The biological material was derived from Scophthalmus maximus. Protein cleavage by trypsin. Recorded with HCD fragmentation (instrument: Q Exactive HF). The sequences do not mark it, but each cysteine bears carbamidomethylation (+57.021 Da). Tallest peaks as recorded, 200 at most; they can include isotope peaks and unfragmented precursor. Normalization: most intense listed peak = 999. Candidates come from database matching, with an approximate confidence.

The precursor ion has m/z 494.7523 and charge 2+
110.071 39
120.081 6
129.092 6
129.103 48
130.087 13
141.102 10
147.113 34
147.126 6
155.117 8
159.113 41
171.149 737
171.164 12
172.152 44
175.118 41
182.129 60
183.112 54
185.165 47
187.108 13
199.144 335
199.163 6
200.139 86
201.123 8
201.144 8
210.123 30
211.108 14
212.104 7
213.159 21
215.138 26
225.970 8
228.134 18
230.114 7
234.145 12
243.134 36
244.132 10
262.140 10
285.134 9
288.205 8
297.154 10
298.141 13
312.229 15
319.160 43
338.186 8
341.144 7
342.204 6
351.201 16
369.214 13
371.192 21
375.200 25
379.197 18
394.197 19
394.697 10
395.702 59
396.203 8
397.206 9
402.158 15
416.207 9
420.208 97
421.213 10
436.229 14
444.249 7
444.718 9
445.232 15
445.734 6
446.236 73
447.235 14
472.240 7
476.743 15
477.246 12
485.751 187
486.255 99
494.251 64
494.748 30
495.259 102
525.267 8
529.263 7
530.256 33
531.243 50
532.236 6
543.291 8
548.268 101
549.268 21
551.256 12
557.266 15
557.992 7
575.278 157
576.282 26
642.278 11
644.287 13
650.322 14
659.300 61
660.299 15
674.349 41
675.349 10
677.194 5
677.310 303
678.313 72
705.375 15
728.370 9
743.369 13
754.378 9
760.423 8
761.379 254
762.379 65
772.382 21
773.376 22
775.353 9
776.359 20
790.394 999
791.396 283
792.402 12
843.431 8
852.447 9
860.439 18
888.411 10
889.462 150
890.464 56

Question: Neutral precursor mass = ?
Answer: Applying (m/z − 1.00728) × 2 yields 987.490 Da.

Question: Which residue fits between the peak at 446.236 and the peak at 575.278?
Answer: Delta = 129.042; match: glutamate (E) (residue mass 129.043).

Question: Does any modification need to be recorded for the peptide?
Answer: Nope.

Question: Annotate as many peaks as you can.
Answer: 175.118 [y1]; 375.200 [y3]; 446.236 [y4]; 575.278 [y5]; 674.349 [y6]; 761.379 [y7]; 860.439 [y8]; 228.134 [b2]; 557.266 [y5-H2O]; 743.369 [y7-H2O]; 843.431 [y8-NH3]; 210.123 [b2-H2O]; 211.108 [b2-NH3]; 297.154 [b3-H2O]; 298.141 [b3-NH3]; 397.206 [b4-NH3]; 525.267 [b5-H2O]; 200.139 [a2]; 485.751 [prec-H2O(2+)]; 371.192 [internal-VEAA]; 201.144 [a2 iso1]; 447.235 [y4 iso1]; 486.255 [prec-H2O(2+) iso1]; 576.282 [y5 iso1]; 675.349 [y6 iso1]; 762.379 [y7 iso1]

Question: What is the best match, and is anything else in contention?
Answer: QVSVEAAER, fairly confident
Another precursor seems to contribute: VVIEQTGDK, charge 2, m/z 494.77; its peaks: 147.113 [y1]; 199.144 [b2]; 262.140 [y2]; 312.229 [b3]; 319.160 [y3]; 420.208 [y4]; 548.268 [y5]; 677.310 [y6]; 790.394 [y7]; 889.462 [y8]